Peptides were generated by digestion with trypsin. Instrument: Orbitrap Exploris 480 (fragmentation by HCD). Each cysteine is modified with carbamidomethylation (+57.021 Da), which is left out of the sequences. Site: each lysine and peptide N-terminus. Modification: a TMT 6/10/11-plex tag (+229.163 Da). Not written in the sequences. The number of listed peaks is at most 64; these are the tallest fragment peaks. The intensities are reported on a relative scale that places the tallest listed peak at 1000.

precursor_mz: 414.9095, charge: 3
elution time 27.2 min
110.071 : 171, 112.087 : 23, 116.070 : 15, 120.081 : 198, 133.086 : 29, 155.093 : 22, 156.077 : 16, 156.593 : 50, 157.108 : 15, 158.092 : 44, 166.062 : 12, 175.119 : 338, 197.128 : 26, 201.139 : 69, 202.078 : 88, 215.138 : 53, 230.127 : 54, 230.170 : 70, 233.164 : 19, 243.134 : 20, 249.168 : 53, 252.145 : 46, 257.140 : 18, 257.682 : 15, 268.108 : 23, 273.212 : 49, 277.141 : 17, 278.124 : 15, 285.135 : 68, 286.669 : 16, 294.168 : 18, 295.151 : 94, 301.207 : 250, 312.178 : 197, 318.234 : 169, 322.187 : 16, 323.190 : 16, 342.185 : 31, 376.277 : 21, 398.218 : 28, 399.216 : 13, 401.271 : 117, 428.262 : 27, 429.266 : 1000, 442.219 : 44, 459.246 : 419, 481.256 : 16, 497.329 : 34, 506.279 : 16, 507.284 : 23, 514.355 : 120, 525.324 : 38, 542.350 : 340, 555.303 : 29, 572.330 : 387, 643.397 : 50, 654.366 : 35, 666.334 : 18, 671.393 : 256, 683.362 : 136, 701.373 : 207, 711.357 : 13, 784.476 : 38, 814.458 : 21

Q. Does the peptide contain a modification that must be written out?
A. Nope.

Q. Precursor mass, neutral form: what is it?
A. By the relation M = (m/z − 1.00728) × 3, M is 1241.707 Da.

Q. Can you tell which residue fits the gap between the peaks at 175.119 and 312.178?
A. The gap amounts to 137.059; the matching residue is histidine (H) at residue mass 137.059.

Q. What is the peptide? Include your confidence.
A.
* AQIELFHR, 99%

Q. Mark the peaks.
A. 175.119: y(1); 312.178: y(2); 156.593: y(2)^2; 459.246: y(3); 230.127: y(3)^2; 572.330: y(4); 286.669: y(4)^2; 701.373: y(5); 814.458: y(6); 301.207: b(1); 429.266: b(2); 542.350: b(3); 671.393: b(4); 784.476: b(5); 157.108: y(1)-H2O; 158.092: y(1)-NH3; 294.168: y(2)-H2O; 295.151: y(2)-NH3; 442.219: y(3)-NH3; 555.303: y(4)-NH3; 683.362: y(5)-H2O; 342.185: y(5)-H2O^2; 399.216: y(6)-NH3^2; 525.324: b(3)-NH3; 654.366: b(4)-NH3; 273.212: a(1); 401.271: a(2); 514.355: a(3); 643.397: a(4); 215.138: IE-CO internal; 243.134: IE internal; 257.140: FH-CO internal; 285.135: FH internal; 398.218: LFH internal; 110.071: imm(H); 112.087: imm(R-NH3); 120.081: imm(F); 230.170: cleaved tag